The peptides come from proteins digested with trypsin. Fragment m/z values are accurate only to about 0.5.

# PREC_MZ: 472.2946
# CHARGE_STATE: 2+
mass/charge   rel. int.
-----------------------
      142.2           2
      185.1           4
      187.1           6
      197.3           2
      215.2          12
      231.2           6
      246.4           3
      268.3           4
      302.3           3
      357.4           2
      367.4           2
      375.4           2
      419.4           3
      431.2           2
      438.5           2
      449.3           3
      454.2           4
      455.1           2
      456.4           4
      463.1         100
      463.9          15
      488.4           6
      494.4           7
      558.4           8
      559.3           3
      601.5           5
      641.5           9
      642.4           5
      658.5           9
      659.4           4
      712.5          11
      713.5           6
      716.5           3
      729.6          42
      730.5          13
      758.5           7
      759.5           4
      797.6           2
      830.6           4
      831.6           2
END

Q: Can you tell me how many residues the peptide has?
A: Residues: 9.

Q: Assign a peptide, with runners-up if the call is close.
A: LTAGLIEVK (high, 99%)

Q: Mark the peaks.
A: 187.1 a2 | 197.3 b2-H2O | 215.2 b2 | 246.4 y2 | 268.3 b3-H2O | 375.4 y3 | 438.5 b5-H2O | 456.4 b5 | 463.1 prec-H2O 2+ | 488.4 y4 | 601.5 y5 | 641.5 y6-NH3 | 642.4 y6-NH3 M+1 | 658.5 y6 | 659.4 y6 M+1 | 712.5 y7-NH3 | 713.5 y7-NH3 M+1 | 729.6 y7 | 730.5 y7 M+1 | 797.6 b8 | 830.6 y8 | 831.6 y8 M+1

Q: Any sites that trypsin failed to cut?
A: Zero missed sites.